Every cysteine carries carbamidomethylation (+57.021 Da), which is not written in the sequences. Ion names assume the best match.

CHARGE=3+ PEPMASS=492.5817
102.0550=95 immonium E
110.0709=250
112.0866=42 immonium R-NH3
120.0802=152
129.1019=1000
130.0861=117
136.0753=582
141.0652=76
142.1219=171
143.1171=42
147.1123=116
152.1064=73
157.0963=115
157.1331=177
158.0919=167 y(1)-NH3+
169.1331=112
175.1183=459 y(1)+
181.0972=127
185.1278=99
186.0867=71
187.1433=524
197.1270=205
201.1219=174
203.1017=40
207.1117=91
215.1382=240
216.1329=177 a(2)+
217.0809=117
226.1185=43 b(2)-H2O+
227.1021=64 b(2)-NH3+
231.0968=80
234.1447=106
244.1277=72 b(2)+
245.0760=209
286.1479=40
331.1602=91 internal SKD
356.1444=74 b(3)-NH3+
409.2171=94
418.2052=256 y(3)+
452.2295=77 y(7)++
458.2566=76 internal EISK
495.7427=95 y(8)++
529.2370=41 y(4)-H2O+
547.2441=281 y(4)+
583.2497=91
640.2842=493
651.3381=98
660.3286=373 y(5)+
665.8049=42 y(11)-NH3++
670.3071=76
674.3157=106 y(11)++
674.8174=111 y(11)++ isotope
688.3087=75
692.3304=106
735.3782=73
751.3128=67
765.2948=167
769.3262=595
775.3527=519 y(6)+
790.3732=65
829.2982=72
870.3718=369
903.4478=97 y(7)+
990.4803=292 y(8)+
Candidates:
#1 KDEISKDLEQDR | 0.99
Molecular formula: C60H102N18O25
Stretches of unproven order: E3-I4, Q10-D11

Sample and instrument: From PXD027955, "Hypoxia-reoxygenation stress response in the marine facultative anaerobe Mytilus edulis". The sample derives from Mytilus edulis. Sample conditions: material: digestive gland mitochondria; extract: phosphoprotein enrichment; treatment: normoxic control. Enzymatic digestion was performed using trypsin. Measured on Q Exactive.